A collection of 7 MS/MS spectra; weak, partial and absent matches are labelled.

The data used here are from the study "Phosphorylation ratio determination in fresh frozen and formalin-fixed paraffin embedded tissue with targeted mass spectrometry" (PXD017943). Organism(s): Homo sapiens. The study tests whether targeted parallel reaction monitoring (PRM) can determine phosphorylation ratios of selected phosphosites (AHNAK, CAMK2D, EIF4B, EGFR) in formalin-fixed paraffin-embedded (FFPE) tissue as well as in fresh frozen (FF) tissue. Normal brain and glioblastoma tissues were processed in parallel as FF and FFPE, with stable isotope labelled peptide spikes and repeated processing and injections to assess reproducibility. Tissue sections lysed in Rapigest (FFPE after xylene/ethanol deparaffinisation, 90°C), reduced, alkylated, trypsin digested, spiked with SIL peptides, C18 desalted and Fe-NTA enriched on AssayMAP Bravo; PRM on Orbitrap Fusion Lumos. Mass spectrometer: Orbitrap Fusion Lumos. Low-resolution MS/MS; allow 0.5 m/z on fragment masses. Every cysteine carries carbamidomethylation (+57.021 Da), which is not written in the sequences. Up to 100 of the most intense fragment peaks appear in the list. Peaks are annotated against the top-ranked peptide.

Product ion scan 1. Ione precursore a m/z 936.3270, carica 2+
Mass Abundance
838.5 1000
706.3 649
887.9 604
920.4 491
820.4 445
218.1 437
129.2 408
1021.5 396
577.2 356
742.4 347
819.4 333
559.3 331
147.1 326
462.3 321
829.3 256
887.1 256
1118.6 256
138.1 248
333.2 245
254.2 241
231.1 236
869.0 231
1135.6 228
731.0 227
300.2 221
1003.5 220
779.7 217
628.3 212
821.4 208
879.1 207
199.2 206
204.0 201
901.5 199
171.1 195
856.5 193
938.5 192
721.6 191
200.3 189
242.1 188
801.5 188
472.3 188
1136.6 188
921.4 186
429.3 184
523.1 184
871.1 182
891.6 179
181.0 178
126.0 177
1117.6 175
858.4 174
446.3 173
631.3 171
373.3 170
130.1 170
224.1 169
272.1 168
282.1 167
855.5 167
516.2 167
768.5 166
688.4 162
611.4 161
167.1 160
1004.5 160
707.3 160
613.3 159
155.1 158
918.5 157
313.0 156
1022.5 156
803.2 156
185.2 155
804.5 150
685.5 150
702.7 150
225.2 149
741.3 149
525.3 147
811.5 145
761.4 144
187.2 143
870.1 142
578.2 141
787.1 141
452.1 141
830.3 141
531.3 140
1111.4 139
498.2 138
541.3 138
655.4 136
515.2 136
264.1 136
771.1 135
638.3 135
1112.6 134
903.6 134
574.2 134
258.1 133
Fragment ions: [(147.1, "y1 +K"), (218.1, "y2 +A"), (333.2, "y3 +D"), (462.3, "y4 +E"), (577.2, "y5 +D"), (706.3, "y6 +E"), (819.4, "y7 +I"), (920.4, "y8 +T"), (1021.5, "y9 +T"), (1135.6, "y10 +N"), (129.2, "y1-H2O"), (199.2, "b2-H3PO4"), (578.2, "y5 isotope"), (707.3, "y6 isotope"), (921.4, "y8 isotope"), (1022.5, "y9 isotope"), (1136.6, "y10 isotope")]
Proposed peptide: ES(+79.97)SDS(+79.97)ANTTIEDEDAK
Chance of being right: 0.45
Next best: ESS(+79.97)DS(+79.97)ANTTIEDEDAK (prob. 0.30); ES(+79.97)S(+79.97)DSANTTIEDEDAK (prob. 0.20)

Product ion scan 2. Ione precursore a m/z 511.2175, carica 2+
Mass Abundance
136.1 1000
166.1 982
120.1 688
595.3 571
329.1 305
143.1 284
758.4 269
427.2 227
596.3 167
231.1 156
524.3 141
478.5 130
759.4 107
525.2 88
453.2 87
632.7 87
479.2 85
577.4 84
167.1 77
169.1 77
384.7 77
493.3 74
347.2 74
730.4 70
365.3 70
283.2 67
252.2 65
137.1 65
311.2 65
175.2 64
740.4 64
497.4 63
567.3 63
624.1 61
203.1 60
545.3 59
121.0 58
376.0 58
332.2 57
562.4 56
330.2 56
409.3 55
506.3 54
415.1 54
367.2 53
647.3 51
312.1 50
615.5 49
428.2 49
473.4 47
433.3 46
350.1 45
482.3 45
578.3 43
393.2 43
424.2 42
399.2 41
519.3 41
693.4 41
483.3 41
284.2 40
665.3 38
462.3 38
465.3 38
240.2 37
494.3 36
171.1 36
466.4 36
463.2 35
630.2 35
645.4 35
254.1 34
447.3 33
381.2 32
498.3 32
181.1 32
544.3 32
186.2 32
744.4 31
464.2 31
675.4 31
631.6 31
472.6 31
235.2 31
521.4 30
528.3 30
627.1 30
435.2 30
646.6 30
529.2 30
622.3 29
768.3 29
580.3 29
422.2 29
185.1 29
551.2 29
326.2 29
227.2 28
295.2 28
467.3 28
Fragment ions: [(166.1, "y1 +F"), (329.1, "y2 +Y"), (231.1, "b2 +TE"), (622.3, "b5 +LT(+79.97)P"), (479.2, "y4-H2O"), (580.3, "y5-H3PO4"), (326.2, "b3-H2O"), (427.2, "b4-H3PO4"), (524.3, "b5-H3PO4"), (595.3, "b6-H3PO4"), (758.4, "b7-H3PO4"), (203.1, "a2"), (120.1, "imm. F"), (136.1, "imm. Y"), (428.2, "b4-H3PO4 isotope"), (596.3, "b6-H3PO4 isotope"), (759.4, "b7-H3PO4 isotope")]
Proposed peptide: TELT(+79.97)PAYF
Chance of being right: 0.98
Calculated monoisotopic mass: 1020.4205 Da; Error: -0.1 ppm

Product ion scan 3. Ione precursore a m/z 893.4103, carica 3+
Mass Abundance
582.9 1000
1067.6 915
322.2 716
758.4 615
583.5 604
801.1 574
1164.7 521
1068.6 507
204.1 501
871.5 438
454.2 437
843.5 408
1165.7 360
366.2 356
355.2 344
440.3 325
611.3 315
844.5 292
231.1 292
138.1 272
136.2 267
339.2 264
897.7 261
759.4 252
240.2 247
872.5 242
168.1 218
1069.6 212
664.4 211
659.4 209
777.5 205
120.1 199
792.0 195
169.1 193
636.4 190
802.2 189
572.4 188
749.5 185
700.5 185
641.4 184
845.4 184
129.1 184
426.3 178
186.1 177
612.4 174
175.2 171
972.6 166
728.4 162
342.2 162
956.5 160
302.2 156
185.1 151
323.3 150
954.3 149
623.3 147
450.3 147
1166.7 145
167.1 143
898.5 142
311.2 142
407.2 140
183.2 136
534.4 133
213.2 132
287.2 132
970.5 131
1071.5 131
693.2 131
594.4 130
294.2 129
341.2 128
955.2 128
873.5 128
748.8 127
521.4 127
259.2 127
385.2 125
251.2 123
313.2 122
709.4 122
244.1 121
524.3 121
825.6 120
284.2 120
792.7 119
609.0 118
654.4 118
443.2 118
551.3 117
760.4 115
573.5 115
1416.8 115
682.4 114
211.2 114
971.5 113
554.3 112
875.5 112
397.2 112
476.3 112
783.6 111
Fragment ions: [(175.2, "y1 +R"), (322.2, "y2 +F"), (524.3, "y4 +SD"), (611.3, "y5 +S"), (758.4, "y6 +F"), (871.5, "y7 +L"), (970.5, "y8 +V"), (1067.6, "y9 +P"), (534.4, "y9 2+"), (1164.7, "y10 +P"), (582.9, "y10 2+"), (342.2, "b3 +KNV"), (443.2, "b4 +T"), (572.4, "b5 +E"), (659.4, "b6 +S"), (843.5, "b8 +PS"), (641.4, "b6-H2O"), (594.4, "b12-H3PO4 2+"), (728.4, "a7"), (120.1, "imm. F"), (759.4, "y6 isotope"), (872.5, "y7 isotope"), (1068.6, "y9 isotope"), (1165.7, "y10 isotope")]
Proposed peptide: KNVTESPSFS(+79.97)AGDNPPVLFSSDFR
Chance of being right: 0.75
Next best: KNVTES(+79.97)PSFSAGDNPPVLFSSDFR (prob. 0.15); KNVTESPS(+79.97)FSAGDNPPVLFSSDFR (prob. 0.10)

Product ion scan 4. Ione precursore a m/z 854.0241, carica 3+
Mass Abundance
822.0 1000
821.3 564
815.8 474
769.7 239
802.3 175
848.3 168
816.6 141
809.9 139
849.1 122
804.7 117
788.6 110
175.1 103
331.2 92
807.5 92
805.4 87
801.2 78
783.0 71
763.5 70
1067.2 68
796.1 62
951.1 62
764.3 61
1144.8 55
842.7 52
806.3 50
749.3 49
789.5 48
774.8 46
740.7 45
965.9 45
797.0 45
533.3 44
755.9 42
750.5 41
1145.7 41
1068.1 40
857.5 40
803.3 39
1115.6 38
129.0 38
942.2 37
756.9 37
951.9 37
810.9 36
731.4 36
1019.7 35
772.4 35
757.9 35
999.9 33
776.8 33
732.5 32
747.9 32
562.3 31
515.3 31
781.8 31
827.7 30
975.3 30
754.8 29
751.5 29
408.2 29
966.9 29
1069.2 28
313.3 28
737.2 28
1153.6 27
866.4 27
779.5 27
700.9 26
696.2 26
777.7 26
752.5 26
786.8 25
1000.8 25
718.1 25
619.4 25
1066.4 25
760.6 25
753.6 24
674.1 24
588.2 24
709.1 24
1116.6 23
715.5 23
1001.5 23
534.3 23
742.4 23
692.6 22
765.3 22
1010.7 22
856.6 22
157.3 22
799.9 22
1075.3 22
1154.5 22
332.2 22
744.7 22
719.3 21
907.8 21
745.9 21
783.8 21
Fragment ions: [(175.1, "y1 +R"), (331.2, "y2 +R"), (533.3, "y4 +SD"), (749.3, "y6 +TD"), (802.3, "y22 3+"), (562.3, "b6"), (619.4, "b7 +G"), (807.5, "y15-H3PO4 2+"), (788.6, "y23-H3PO4 3+"), (799.9, "b17-H3PO4 2+"), (857.5, "b18-H3PO4 2+"), (1066.4, "b22-H3PO4 2+"), (769.7, "y21 3+ or y22-H3PO4 3+"), (821.3, "p-H3PO4 3+"), (848.3, "p-H2O 3+")]
Proposed peptide: VGPGNHGTEGSGGERHS(+79.97)DTDSDRR
Chance of being right: 0.60
Next best: VGPGNHGTEGS(+79.97)GGERHSDTDSDRR (prob. 0.30)

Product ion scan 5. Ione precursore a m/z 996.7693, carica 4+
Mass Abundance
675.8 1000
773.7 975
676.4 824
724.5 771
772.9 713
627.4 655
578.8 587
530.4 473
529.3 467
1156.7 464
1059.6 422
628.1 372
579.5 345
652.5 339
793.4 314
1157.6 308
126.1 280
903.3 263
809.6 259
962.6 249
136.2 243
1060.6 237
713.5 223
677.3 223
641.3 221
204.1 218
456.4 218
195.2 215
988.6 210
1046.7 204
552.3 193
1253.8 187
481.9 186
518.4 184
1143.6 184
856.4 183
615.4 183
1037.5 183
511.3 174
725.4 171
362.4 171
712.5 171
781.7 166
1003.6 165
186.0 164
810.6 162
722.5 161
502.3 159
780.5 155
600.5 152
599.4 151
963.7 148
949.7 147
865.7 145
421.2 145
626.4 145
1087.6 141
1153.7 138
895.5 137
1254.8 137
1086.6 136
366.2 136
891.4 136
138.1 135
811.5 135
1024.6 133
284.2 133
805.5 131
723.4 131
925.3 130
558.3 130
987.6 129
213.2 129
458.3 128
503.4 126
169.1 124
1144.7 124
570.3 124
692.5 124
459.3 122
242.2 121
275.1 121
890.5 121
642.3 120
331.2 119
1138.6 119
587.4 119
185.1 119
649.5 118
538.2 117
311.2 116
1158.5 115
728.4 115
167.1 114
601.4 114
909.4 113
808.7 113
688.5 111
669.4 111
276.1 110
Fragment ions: none
Proposed peptide: unassigned

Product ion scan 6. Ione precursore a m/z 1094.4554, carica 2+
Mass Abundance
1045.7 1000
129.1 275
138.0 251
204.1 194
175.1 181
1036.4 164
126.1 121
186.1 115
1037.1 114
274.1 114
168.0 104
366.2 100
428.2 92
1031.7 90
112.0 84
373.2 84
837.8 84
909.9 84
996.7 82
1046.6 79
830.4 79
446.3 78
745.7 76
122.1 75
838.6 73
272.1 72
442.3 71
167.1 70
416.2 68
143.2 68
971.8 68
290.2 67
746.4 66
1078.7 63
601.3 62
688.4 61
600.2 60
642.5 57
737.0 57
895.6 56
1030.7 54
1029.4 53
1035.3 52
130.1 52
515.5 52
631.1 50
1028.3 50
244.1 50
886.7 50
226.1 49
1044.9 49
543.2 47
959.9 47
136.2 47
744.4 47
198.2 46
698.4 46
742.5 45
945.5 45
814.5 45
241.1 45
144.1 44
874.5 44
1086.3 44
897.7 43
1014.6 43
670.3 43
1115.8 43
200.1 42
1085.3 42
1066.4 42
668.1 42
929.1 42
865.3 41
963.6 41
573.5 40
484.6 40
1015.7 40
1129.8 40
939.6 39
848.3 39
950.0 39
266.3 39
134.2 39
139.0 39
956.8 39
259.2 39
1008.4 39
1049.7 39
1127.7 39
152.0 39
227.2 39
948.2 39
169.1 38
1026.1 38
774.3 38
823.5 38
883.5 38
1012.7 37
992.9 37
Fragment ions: [(175.1, "y1 +R"), (290.2, "y2 +D"), (446.3, "y3 +R"), (1030.7, "y9"), (416.2, "b4"), (698.4, "b6 +S(+79.97)D"), (272.1, "y2-H2O"), (428.2, "y3-H2O"), (543.2, "y4-H2O"), (837.8, "y15-H3PO4 2+"), (600.2, "b6-H3PO4"), (830.4, "b8-H3PO4"), (670.3, "a6"), (1045.7, "p-H3PO4 2+")]
Proposed peptide: TAKDS(+79.97)DDDDDVAVTVDRDR
Chance of being right: 0.98
Calculated monoisotopic mass: 2186.8965 Da; Error: -0.1 ppm

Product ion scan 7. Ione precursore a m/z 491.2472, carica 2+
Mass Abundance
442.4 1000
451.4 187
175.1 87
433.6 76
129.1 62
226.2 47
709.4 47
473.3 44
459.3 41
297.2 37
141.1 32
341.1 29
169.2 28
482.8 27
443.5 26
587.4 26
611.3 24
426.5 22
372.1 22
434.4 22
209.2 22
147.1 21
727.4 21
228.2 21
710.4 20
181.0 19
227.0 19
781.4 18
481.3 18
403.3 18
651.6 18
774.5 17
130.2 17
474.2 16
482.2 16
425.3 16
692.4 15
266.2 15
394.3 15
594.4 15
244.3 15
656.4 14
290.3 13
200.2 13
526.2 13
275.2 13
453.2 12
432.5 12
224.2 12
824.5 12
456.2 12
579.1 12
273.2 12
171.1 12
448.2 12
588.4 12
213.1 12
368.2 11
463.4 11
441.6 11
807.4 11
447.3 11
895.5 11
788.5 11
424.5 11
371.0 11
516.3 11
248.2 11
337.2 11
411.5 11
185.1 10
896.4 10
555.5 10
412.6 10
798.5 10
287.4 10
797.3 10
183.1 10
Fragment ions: none
Proposed peptide: not identified